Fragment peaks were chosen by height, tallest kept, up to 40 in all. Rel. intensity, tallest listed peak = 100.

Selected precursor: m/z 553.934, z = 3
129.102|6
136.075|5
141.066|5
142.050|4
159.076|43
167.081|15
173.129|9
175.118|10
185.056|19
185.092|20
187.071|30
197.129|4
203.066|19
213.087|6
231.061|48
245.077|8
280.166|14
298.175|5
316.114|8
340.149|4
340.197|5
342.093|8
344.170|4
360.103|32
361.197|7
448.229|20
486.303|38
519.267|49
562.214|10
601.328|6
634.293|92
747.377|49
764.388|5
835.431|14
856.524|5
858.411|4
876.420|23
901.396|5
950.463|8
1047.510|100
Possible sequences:
#1 N[+0.9840]AEPSIPDAYDPNKK, probability 98%
Modifications: deamidation on N1
Elemental formula: C72H110N18O27
Calculated mass: 1658.7788 Da
Explained intensity: 39%
Backbone bonds with an ion: 8 of 14
Source protein: Catalase-peroxidase (katG, A0A8S8ZXI8)
Residues: 329-343
Species: Sordaria macrospora
Observed mass: 1658.780 Da
Residues the ladder does not order: N1-A2, P4-I6, P12-K15
Peaks accounted for: y9 at 1047.51; a2 at 159.08; y4 at 486.30; b2 at 187.07; y7 at 835.43; internal-PSI-18 at 280.17; internal-PDAYD at 562.21; b3 at 316.11; y8 at 950.46; y5 at 601.33; y1-18 at 129.10; internal-PSI at 298.18; imm(Y) at 136.08; internal-PNK at 340.20; y6 at 764.39

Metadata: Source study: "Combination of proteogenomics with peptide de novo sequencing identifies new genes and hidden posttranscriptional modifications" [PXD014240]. The sample derives from Sordaria macrospora. Recorded for this sample: strain: R19027 (wild type); genotype: wild type; genome: PRJNA391581; material: mycelium; time: 7 days; medium: BMM liquid medium; method: trypsin digestion, pH 8. The protease used was trypsin.